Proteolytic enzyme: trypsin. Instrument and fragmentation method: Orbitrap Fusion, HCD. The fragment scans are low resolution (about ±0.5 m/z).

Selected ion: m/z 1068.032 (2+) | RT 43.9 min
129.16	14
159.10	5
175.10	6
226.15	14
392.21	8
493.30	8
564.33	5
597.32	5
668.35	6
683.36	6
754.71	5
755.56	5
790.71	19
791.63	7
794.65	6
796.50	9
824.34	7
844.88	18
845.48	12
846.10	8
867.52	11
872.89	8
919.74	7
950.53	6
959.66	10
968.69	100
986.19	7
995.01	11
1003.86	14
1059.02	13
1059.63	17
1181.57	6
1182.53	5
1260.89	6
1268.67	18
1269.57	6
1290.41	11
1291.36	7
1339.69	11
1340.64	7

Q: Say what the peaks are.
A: 392.21 y(4), 493.30 y(5) +T, 564.33 y(6) +A, 824.34 y(8) +EM, 1181.57 y(11) +DLE, 1268.67 y(12) +S, 1339.69 y(13) +A, 968.69 y(18)++, 1003.86 y(19)++ +A, 683.36 b(6), 796.50 b(7) +L, 867.52 b(8) +A, 129.16 y(1)-H2O, 959.66 b(18)++ or y(18)-H2O++, 995.01 b(19)++ or y(19)-H2O++, 1059.02 precursor-H2O++, 1269.57 y(12) iso1, 1340.64 y(13) iso1

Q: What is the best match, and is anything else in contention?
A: KAPKEELASDLEEMATSSAK (prob. 0.99)

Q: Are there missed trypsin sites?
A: It contains 2, located after K1 and K4.

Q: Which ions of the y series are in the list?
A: y4, y5, y6, y8, y11, y12, y13, y18 and y19.

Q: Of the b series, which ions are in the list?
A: b6, b7 and b8.

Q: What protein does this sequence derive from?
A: Nucleolar protein 56 (Nop56, Q9D6Z1), residues 505 to 524.